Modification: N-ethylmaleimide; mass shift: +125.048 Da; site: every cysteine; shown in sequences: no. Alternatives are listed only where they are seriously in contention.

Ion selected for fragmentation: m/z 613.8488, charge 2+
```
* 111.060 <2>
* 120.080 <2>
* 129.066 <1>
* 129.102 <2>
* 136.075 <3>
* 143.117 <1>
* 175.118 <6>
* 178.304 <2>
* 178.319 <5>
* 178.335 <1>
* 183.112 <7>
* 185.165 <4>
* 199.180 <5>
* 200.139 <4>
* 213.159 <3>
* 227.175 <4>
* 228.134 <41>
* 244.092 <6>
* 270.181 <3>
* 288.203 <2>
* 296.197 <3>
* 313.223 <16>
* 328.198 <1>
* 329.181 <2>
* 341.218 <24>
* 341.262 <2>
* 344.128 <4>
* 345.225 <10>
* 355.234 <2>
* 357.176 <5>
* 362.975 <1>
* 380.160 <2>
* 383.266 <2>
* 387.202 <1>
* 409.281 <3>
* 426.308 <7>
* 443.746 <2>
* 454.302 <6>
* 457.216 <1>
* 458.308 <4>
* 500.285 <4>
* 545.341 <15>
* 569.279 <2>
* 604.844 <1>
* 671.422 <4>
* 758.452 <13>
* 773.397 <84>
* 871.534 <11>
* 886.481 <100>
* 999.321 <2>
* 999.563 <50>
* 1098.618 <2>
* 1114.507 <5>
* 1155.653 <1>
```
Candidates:
- AGVILCSLGIR (prob. 0.99)
Modifications: only the fixed ones | Molecular formula: C54H95N15O15S | Monoisotopic mass: 1225.6853 Da | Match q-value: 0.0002 | Stretches of unproven order: none
Labelled peaks: b2 129.066, y1 175.118, int. VI-CO 185.165, int. IL-CO 199.180, a3 200.139, int. VI 213.159, int. IL 227.175, b3 228.134, int. GVI 270.181, y2 288.203, a4 313.223, y3-NH3 328.198, b4 341.218, y3 345.225, int. GVIL 383.266, y6++ 387.202, a5 426.308, y7++ 443.746, b5 454.302, y4 458.308, y8++ 500.285, y5 545.341, p-H2O++ 604.844, y6 773.397, y7 886.481, y8 999.563, y10 1155.653

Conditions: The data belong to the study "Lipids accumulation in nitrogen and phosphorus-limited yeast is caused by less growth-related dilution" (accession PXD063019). Species listed for the study: Yarrowia lipolytica and Rhodotorula toruloides. Experimental condition: strain: IFO0880; material: cells; method: label-free data-dependent acquisition, Orbitrap Fusion Lumos. Proteolysis was carried out with trypsin. Fragmentation was carried out by HCD.